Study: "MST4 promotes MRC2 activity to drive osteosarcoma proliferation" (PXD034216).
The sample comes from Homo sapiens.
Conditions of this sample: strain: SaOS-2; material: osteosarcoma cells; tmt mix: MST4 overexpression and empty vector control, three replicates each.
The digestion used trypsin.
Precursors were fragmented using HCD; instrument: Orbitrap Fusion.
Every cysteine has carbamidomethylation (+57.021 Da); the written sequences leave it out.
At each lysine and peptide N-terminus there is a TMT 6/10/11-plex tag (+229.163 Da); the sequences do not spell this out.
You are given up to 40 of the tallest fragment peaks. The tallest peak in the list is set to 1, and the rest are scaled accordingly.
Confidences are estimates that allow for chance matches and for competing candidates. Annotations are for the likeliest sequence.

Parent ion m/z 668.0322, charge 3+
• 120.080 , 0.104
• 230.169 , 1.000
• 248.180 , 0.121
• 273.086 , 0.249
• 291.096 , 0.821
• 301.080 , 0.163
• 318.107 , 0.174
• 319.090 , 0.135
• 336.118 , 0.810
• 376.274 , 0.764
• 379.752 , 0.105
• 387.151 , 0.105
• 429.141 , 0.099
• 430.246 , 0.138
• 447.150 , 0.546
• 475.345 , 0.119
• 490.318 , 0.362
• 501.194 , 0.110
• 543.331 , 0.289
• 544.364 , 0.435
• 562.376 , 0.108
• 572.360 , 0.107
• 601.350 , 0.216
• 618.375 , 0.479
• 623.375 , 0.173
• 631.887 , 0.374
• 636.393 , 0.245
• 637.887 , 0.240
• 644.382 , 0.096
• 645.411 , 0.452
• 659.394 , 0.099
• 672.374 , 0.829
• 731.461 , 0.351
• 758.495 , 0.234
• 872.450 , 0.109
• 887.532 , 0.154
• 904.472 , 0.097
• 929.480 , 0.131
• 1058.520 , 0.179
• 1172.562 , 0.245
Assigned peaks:
* 376.274 = y1
* 490.318 = y2
* 618.375 = y3
* 731.461 = y4
* 430.246 = b2
* 543.331 = b3
* 672.374 = b4
* 872.450 = b6
* 929.480 = b7
* 1058.520 = b8
* 1172.562 = b9
* 601.350 = y3-NH3
* 644.382 = a4
* 387.151 = EP[Oxidation]SG internal
* 501.194 = P[Oxidation]SGEN internal
* 230.169 = tag ion
Candidate sequences: {"EALEP[Oxidation]SGENVIQNK": "75%", "another sequence or form": "25%"}
Neutral mass: 2001.075 Da